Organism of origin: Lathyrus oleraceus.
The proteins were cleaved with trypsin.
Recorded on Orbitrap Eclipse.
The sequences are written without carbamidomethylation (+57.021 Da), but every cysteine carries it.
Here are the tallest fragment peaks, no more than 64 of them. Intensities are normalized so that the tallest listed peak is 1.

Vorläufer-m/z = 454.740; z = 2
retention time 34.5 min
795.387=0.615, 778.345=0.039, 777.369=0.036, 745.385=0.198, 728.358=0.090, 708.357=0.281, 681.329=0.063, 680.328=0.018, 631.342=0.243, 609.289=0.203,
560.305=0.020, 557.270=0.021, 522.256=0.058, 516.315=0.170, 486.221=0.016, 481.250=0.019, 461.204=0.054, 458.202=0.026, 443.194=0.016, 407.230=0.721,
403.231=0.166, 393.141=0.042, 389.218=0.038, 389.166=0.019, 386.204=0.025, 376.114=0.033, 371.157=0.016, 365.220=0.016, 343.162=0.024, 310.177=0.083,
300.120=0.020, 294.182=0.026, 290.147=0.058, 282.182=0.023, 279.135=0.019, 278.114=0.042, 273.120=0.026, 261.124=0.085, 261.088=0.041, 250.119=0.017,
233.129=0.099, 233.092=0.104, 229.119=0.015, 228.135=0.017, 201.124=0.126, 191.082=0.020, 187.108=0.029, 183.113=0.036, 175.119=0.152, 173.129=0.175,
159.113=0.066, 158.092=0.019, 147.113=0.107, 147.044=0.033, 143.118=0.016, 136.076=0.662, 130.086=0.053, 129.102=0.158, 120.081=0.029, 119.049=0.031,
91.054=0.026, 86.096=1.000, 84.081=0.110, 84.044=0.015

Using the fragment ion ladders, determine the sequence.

Since the precursor at m/z 454.740 has charge 2+, its neutral mass is 907.465 Da.

y ions, from the C-terminus, starting at water plus a proton (19.018):
y1 147.113: +128.095 = K
y2 310.177: +163.064 = Y
y3 407.230: +97.053 = P
y4 522.256: +115.026 = D
y5 609.289: +87.033 = S
y6 708.357: +99.068 = V
y7 795.387: +87.030 = S
What remains between the final y ion and the whole peptide (MH+)? 113.09 = L/I

Answer: the peptide is ISVSDPYK, with calculated mass 907.465 Da. The masses do not tell L from I, so that choice is not read from the ladders.

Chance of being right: 99%
Peak labels: y1 (147.11), y2 (310.18), y3 (407.23), y4 (522.26), y5 (609.29), y6 (708.36), y7 (795.39), b2 (201.12), y1-H2O (129.10), y1-NH3 (130.09), y3-H2O (389.22), b2-H2O (183.11), b3-H2O (282.18), a2 (173.13), internal SV-CO (159.11), internal SV (187.11), internal PY-CO (233.13), internal PY (261.12), internal SDP (300.12), internal SVSD (389.17), imm K-NH3 (84.08), imm L/I (86.10), imm Y (136.08)